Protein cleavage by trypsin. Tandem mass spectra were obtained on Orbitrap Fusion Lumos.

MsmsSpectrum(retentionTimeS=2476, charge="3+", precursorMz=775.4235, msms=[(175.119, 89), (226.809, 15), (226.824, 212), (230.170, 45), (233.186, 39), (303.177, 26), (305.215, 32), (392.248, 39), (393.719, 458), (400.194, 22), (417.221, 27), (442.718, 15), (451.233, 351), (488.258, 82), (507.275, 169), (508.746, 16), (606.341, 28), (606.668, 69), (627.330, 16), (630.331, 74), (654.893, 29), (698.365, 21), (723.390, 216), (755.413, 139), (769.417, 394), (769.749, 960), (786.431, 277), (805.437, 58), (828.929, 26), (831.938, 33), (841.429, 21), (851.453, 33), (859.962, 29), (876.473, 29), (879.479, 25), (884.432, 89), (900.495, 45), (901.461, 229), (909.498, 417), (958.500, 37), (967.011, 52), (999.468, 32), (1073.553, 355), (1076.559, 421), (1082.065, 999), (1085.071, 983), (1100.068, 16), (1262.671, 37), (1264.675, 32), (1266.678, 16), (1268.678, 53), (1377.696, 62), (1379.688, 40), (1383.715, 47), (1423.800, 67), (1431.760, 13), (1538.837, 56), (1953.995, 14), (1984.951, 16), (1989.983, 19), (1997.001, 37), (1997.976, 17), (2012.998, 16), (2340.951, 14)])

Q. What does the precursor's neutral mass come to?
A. The neutral mass is 2323.249 Da, from (m/z − 1.00728) × 3.

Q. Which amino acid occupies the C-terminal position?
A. It is arginine (R).

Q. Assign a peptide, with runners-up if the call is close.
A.
1) [+304.2071]-SDVQAAK[+304.2071]DDAARANQR (99%)

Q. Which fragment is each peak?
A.
175.119	y1
303.177	y2
305.215	intact tag
392.248	b1
393.719	y7²⁺
400.194	y3-NH3
417.221	y3
442.718	y8-NH3²⁺
451.233	y8²⁺
488.258	y4
507.275	b2
508.746	y9²⁺
606.341	b3
606.668	y14³⁺
627.330	y5-NH3
654.893	b7²⁺
698.365	y6-NH3
769.417	prec-H2O³⁺
769.749	prec-NH3³⁺
786.431	y7
805.437	b5
851.453	y13-NH3²⁺
859.962	y13²⁺
876.473	b6
884.432	y8-NH3
900.495	y14-H2O²⁺
901.461	y8
909.498	y14²⁺
958.500	y15-NH3²⁺
967.011	y15²⁺
999.468	y9-NH3
1423.800	b8
1431.760	y10-NH3
1538.837	b9